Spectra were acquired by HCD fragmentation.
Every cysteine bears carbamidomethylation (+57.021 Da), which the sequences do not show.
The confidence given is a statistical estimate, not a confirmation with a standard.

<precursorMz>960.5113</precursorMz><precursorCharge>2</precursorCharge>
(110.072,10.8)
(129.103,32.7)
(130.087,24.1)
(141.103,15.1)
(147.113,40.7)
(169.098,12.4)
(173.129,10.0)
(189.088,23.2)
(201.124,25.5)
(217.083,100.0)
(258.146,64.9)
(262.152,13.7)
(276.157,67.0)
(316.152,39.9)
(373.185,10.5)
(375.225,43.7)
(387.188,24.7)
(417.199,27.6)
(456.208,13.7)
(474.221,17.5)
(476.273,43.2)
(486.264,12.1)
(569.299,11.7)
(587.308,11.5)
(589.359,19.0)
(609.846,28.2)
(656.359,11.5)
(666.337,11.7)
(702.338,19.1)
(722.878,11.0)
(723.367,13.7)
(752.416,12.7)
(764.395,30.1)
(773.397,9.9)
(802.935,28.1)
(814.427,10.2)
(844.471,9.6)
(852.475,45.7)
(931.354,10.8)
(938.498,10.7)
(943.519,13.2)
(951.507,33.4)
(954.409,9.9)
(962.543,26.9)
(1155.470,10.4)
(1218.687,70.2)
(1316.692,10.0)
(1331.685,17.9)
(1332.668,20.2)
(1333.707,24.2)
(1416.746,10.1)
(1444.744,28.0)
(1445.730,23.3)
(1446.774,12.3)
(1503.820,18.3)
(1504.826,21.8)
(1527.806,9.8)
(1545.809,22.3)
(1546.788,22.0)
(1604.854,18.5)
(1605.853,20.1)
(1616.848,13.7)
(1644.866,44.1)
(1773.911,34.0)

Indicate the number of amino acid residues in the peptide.
The peptide is 17 residues long.

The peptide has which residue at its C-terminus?
The residue is lysine (K).

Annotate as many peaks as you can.
| m/z | ion |
|---|---|
| 147.113 | y1 |
| 276.157 | y2 |
| 375.225 | y3 |
| 476.273 | y4 |
| 589.359 | y5 |
| 1218.687 | y10 |
| 609.846 | y10++ |
| 1333.707 | y11 |
| 1503.820 | y13 |
| 752.416 | y13++ |
| 1604.854 | y14 |
| 802.935 | y14++ |
| 852.475 | y15++ |
| 217.083 | b2 |
| 316.152 | b3 |
| 417.199 | b4 |
| 474.221 | b5 |
| 587.308 | b6 |
| 702.338 | b7 |
| 666.337 | b12++ |
| 1444.744 | b13 |
| 722.878 | b13++ |
| 1545.809 | b14 |
| 773.397 | b14++ |
| 1644.866 | b15 |
| 1773.911 | b16 |
| 129.103 | y1-H2O |
| 130.087 | y1-NH3 |
| 258.146 | y2-H2O |
| 943.519 | y8-H2O |
| 1316.692 | y11-NH3 |
| 456.208 | b5-H2O |
| 569.299 | b6-H2O |
| 1527.806 | b14-H2O |
| 764.395 | b14-H2O++ |
| 814.427 | b15-NH3++ |
| 189.088 | a2 |
| 1416.746 | a13 |
| 951.507 | parent-H2O++ |
| 173.129 | internal-VT-CO |
| 201.124 | internal-VT |
| 373.185 | internal-DTR |
| 387.188 | internal-EVTG |
| 1504.826 | y13 isotope |
| 1605.853 | y14 isotope |

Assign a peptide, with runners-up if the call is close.
SEVTGLDTRPFQLTVEK
Estimated confidence: confident

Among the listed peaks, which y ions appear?
y1, y2, y3, y4, y5, y10, y11, y13, y14 and y15.

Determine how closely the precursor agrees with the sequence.
The m/z should be 960.5073 in theory, so the error is +4.2 ppm.

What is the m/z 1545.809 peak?
It is b14 at m/z 1545.809: the first 14 residues (SEVTGLDTRPFQLT), charge 1+.